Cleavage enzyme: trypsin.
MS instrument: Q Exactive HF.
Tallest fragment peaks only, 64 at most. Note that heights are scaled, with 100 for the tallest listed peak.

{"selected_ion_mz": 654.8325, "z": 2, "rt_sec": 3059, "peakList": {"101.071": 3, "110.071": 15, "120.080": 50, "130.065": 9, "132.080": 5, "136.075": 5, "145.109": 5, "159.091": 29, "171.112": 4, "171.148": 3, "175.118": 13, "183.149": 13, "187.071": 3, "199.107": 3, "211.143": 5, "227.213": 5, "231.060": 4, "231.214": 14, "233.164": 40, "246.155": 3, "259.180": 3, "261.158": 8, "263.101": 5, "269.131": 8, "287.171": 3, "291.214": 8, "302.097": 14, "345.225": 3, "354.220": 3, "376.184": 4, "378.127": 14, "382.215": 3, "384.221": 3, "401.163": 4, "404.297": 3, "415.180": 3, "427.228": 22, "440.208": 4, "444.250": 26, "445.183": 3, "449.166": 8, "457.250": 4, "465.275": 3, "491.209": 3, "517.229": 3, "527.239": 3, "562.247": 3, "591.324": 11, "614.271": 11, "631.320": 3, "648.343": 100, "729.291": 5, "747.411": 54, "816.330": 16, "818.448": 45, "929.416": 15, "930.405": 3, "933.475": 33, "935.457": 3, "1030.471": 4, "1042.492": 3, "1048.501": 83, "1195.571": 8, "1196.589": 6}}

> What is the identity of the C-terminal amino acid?
Arginine (R)

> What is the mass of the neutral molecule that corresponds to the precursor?
By the relation M = (m/z − 1.00728) × 2, M is 1307.650 Da.

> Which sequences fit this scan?
1) LFDDAVGFPTAR (very strong, 99%)

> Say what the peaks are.
y6	648.343
y10	1048.501
y7	747.411
imm F	120.080
y8	818.448
a2	233.164
y9	933.475
y4	444.250
y4-NH3	427.228
int FDD	378.127
int DDA	302.097
y1	175.118
y5	591.324
int FDDA	449.166
b2	261.158
y11	1195.571
int FD	263.101
int AV	171.112
b3	376.184
int DDAV	401.163
int DD	231.060
b5	562.247
int PT	199.107
y6-NH3	631.320
int DA	187.071
y2	246.155
b4	491.209

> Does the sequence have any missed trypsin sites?
The peptide contains none.